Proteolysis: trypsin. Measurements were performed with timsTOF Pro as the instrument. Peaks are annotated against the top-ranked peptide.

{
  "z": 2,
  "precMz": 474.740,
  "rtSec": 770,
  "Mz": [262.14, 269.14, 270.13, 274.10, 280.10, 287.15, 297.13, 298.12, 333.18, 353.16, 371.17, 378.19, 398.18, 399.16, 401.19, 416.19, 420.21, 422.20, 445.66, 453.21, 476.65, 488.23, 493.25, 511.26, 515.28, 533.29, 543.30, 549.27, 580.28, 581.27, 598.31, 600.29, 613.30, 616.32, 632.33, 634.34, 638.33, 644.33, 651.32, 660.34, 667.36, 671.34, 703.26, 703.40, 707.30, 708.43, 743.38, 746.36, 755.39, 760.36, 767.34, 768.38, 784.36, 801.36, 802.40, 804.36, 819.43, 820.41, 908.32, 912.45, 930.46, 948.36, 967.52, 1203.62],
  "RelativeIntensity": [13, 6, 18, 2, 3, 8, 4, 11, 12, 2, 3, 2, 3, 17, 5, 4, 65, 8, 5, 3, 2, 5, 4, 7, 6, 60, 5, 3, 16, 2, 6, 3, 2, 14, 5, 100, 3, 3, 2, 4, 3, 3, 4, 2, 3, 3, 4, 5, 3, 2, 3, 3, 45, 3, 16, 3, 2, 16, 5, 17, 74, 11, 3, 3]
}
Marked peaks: 262.14 [y2 +DK]; 333.18 [y3 +A]; 420.21 [y4 +S]; 533.29 [y5 +L]; 634.34 [y6 +T]; 820.41 [y7 +W]; 416.19 [b3 +QWT]; 515.28 [y5-H2O]; 616.32 [y6-H2O]; 802.40 [y7-H2O]; 297.13 [b2-H2O]; 298.12 [b2-NH3]; 398.18 [b3-H2O]; 399.16 [b3-NH3]; 511.26 [b4-H2O]; 784.36 [b7-H2O]; 287.15 [a2]
Assignment: QWTLSADK 99%
Formula: C42H65N11O14
Theoretical neutral mass: 947.4712 Da
Cleavages seen: 6 of 7
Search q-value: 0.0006
Termini: one end was not made by the enzyme